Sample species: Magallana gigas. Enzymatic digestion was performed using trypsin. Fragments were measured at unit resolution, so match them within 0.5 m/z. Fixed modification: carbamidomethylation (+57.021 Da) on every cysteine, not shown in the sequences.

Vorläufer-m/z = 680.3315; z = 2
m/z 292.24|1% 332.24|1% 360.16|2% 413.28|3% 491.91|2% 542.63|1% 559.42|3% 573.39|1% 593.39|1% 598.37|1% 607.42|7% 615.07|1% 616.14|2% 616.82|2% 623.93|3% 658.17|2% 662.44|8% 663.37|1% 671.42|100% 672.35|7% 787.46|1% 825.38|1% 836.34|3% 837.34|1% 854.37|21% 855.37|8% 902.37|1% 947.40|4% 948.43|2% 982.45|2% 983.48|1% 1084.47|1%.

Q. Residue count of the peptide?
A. A total of 11 residues.

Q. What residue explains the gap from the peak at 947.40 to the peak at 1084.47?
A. The spacing of 137.07 matches histidine (H), whose residue mass is 137.06.

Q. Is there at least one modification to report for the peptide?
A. Affirmative: acetylation on the N-terminus.

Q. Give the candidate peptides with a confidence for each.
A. [Acetyl]-ATYKPQTDHEK - very high

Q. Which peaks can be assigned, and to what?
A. 413.28 -> y3; 854.37 -> y7; 982.45 -> y8; 623.93 -> y10^2+; 947.40 -> b8; 1084.47 -> b9; 607.42 -> b10^2+; 836.34 -> y7-18; 360.16 -> b3-18; 671.42 -> precursor-18^2+; 855.37 -> y7 iso1; 948.43 -> b8 iso1; 983.48 -> y8 iso1

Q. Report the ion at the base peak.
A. Ion: precursor-18^2+. m/z: 671.42. Corresponds to the whole peptide after loss of water.

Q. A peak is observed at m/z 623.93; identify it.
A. The identity of the m/z 623.93 peak is y10^2+: the last 10 residues (TYKPQTDHEK), charge 2+.

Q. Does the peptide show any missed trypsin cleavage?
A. Zero missed sites.